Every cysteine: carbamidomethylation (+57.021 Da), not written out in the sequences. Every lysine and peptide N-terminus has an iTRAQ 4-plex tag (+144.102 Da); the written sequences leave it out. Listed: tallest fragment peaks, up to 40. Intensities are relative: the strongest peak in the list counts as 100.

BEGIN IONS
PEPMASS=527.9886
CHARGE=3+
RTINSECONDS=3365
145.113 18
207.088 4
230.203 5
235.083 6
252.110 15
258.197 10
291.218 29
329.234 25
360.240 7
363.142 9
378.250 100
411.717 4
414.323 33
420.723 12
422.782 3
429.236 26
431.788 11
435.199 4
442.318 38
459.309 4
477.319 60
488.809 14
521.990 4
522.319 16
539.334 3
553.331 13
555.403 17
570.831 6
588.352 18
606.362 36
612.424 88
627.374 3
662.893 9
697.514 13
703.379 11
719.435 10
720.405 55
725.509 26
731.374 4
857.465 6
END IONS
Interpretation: LAILGIHNEVSK - 99%
PTMs: only the fixed ones; Calculated mass: 1580.9494 Da; Explained intensity: 92%; Bonds covered: 11 of 11; Order not fixed by the main ion series: none
Fragment annotation: 378.250 [y(2)+]; 612.424 [b(5)+]; 477.319 [y(3)+]; 720.405 [y(5)+]; 442.318 [b(3)+]; 606.362 [y(4)+]; 414.323 [a(3)+]; 291.218 [y(1)+]; 429.236 [y(6)++]; 725.509 [b(6)+]; 329.234 [b(2)+]; 588.352 [y(4)-H2O+]; 555.403 [b(4)+]; 522.319 [p-NH3+++]; 252.110 [internal HN]; 488.809 [b(8)++]; 697.514 [a(6)+]; 553.331 [b(9)++]; 420.723 [y(6)-NH3++]; 703.379 [y(5)-NH3+]; 431.788 [b(7)++]; 258.197 [b(1)+]; 662.893 [y(11)++]; 360.240 [y(2)-H2O+]; 570.831 [y(9)++]; 857.465 [y(6)+]; 230.203 [a(1)+]; 521.990 [p-H2O+++]; 459.309 [y(3)-H2O+]; 422.782 [b(7)-H2O++]; 627.374 [y(10)++]

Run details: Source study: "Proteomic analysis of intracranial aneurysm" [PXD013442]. The sample comes from Homo sapiens. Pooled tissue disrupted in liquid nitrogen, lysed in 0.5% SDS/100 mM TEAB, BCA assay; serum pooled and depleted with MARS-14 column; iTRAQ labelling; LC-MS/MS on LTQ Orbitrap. Conditions of this sample: material: brain vessel tissue; groups in itraq mix: control and three intracranial aneurysm subgroups (pooled). Protease for the digest: trypsin. The instrument was LTQ Orbitrap, and the fragmentation method was HCD.